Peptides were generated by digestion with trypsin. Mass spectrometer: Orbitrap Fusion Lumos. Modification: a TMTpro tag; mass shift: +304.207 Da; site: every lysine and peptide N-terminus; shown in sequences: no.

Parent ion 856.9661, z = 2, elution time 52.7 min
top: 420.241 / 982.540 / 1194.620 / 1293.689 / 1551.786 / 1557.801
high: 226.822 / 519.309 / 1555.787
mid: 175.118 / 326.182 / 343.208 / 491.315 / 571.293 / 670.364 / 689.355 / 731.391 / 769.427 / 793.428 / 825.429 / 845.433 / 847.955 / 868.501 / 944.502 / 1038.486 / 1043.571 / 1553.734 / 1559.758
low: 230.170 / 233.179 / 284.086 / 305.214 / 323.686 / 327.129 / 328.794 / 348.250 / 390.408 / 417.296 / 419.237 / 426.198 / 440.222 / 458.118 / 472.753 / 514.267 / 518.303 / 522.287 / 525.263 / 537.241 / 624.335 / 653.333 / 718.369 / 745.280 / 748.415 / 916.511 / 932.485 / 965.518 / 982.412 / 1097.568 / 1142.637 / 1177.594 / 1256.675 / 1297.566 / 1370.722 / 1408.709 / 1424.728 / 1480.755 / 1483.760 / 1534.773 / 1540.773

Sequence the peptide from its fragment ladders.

For the precursor at m/z 856.9661 in charge state 2+, the neutral mass is 1711.918 Da.

Series: y; read from: C-terminus; start: water plus a proton (19.018):
y1 175.118: +156.100 = R
y3 343.208: +168.090 = possibly A + P
y5 514.267: +171.059 = possibly G + N
y6 571.293: +57.026 = G
y7 670.364: +99.071 = V
y8 769.427: +99.063 = V
y9 868.501: +99.074 = V
y10 982.540: +114.039 = N
y11 1097.568: +115.028 = D
y12 1194.620: +97.052 = P
y13 1293.689: +99.069 = V
Intact peptide (MH+) less the final y ion: 419.24 = D with the terminal +304.21

b ladder, read from the N-terminal end, beginning with a proton (1.007):
b1 420.241: +419.234 = D with the terminal +304.21
b2 519.309: +99.068 = V
b4 731.391: +212.082 = possibly D + P
b5 845.433: +114.042 = N
b6 944.502: +99.069 = V
b7 1043.571: +99.069 = V
b8 1142.637: +99.066 = V
b 1256.675: +114.038 = possibly N, or G + G
b 1370.722: +114.047 = N
Last b ion to MH+ minus water: 324.19 = a gap that this step does not resolve

Between the cleavages of b 1256.675 and y 514.267, by the precursor mass: 57.01 = G

Combined: DVPDNVVVGGN[168.090 Da]R. These steps give only the mass of each gap.

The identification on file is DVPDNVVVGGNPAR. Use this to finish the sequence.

The gap of 168.090 is PA, calculated 168.090.
The peptide's calculated mass is 1711.918 Da.

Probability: 99%
Peak annotations:
- 175.118: y1
- 305.214: whole tag
- 326.182: y3-17
- 327.129: internal PDN
- 343.208: y3
- 420.241: b1
- 426.198: internal VPDN
- 440.222: y4-17
- 491.315: a2
- 514.267: y5
- 519.309: b2
- 525.263: internal PDNVV
- 571.293: y6
- 624.335: internal PDNVVV
- 653.333: y7-17
- 670.364: y7
- 731.391: b4
- 769.427: y8
- 845.433: b5
- 847.955: prec-18^2+
- 868.501: y9
- 916.511: a6
- 944.502: b6
- 965.518: y10-17
- 982.540: y10
- 1043.571: b7
- 1097.568: y11
- 1142.637: b8
- 1177.594: y12-17
- 1194.620: y12
- 1256.675: b10
- 1293.689: y13
- 1370.722: b11